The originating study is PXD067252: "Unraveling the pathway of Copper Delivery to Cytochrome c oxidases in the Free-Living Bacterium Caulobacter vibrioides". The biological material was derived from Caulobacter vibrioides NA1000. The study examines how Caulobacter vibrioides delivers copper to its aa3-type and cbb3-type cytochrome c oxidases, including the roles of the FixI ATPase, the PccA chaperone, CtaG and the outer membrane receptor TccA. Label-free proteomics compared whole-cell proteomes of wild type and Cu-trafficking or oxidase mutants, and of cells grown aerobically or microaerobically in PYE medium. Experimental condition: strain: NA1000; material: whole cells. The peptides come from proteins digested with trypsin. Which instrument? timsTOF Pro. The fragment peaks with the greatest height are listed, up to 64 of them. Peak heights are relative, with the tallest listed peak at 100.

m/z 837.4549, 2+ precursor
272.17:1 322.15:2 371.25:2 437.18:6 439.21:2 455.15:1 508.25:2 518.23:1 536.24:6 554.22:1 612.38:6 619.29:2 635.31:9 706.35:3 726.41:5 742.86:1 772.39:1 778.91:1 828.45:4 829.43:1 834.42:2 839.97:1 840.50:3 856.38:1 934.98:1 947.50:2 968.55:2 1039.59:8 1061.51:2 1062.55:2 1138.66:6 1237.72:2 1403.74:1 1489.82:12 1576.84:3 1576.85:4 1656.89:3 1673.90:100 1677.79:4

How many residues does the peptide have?
Number of residues: 16.

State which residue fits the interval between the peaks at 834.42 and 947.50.
Subtraction gives 113.08, which matches the residue mass of leucine or isoleucine (L/I) (113.08).

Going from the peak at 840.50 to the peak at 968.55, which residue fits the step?
Gap 128.05: glutamine (Q), residue mass 128.06.

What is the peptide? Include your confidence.
PSHDVVAQLDALGVPR, near certain

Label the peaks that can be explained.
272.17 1 y2
322.15 2 b3
371.25 2 y3
437.18 6 b4
439.21 2 ?
455.15 1 ?
508.25 2 a5
518.23 1 b5-H2O
536.24 6 b5
554.22 1 ?
612.38 6 y6
619.29 2 ?
635.31 9 b6
706.35 3 b7
726.41 5 ?
742.86 1 ?
772.39 1 ?
778.91 1 ?
828.45 4 precursor-H2O++
829.43 1 ?
834.42 2 b8
839.97 1 ?
840.50 3 y8
856.38 1 ?
934.98 1 ?
947.50 2 b9
968.55 2 y9
1039.59 8 y10
1061.51 2 ?
1062.55 2 ?
1138.66 6 y11
1237.72 2 y12
1403.74 1 ?
1489.82 12 y14
1576.84 3 y15
1576.85 4 ?
1656.89 3 ?
1673.90 100 precursor
1677.79 4 ?

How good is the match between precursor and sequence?
The calculated m/z is 837.4521, so the error is +3.3 ppm.

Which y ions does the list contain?
y2, y3, y6, y8, y9, y10, y11, y12, y14 and y15.

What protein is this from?
HAD superfamily sugar phosphatase (CCNA_00742, A0A0H3C7P2), residues 59 to 74.